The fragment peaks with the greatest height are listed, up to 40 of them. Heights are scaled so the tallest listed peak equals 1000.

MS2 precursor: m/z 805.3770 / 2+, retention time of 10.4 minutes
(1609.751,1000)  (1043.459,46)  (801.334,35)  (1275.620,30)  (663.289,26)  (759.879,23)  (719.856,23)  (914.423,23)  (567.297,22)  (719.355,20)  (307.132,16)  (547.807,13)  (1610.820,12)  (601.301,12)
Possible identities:
1. (+57.02)-DVEREDIEFIC(+57.02)K (0.35)
Observed mass: 1608.739 Da
Peak annotations:
y4: 567.297
y11 2+: 719.355
b6: 801.334
b7: 914.423
b8: 1043.459
precursor: 1609.751
y11 2+ iso1: 719.856

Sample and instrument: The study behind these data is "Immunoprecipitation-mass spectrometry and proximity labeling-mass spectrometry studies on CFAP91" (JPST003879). The sample was taken from Mus musculus. Sample details: method: nanoLC-MS/MS, timsTOF Pro. Protein digestion was performed with trypsin.